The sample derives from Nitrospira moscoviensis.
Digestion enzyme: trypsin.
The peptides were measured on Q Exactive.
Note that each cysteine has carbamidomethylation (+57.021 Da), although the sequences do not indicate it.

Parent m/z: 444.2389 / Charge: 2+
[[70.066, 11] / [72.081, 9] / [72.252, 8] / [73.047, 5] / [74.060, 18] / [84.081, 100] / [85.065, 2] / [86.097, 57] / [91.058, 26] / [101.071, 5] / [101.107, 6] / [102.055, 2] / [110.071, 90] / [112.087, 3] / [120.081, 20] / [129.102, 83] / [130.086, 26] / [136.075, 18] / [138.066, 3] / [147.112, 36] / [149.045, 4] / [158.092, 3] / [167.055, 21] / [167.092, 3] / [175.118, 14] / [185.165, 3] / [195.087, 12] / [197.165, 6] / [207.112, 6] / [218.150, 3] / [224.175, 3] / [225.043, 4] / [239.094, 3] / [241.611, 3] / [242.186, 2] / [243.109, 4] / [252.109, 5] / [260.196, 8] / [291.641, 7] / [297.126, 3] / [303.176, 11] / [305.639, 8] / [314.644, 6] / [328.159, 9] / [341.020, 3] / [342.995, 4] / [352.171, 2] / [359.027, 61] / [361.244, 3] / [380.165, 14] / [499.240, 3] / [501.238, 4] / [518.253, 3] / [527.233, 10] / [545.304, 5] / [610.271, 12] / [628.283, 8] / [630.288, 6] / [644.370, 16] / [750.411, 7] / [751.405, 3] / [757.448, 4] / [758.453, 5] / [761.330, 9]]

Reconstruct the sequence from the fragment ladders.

With m/z 444.2389 and charge 2+, the precursor has a neutral mass of 886.463 Da.

Take water plus a proton (19.018) as the start and read the y series from the C-terminus:
y1 147.112: +128.094 = K
y2 260.196: +113.084 = L/I
y3 361.244: +101.048 = T
y ion 750.411: +389.167 = a stretch of undetermined residues
Taking the last y ion from MH+ leaves 137.06 = H

The b ladder begins at 1.007 (a proton) and is read from the N-terminus:
b2 195.087: +194.080 = a gap, perhaps G + H
b3 252.109: +57.022 = G
b4 380.165: +128.056 = Q
b5 527.233: +147.068 = F
b6 628.283: +101.050 = T
Difference between MH+ less water and the last b ion: 241.18 = a gap, perhaps K + L/I

Across the two ladders, b 195.087 to the complement of y 750.411: 57.02 = G

The assignment is HGGQFTIK, and calculation gives its mass as 886.466 Da. The mass differences alone cannot distinguish L from I.

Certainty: 99%
Explained peaks: imm. K-NH3 (84.081), imm. H (110.071), y1-H2O+ (129.102), imm. L/I (86.097), y1+ (147.112), y1-NH3+ (130.086), imm. F (120.081), imm. T (74.060), b4+ (380.165), b6-H2O+ (610.271), b2+ (195.087), b5+ (527.233), b6-H2O++ (305.639), y2+ (260.196), b6+ (628.283), y7+ (750.411), b6++ (314.644), imm. K (101.107), imm. Q (101.071), b3+ (252.109), GGQ internal (243.109), a5+ (499.240), y3+ (361.244), a2+ (167.092), a4+ (352.171), y2-H2O+ (242.186)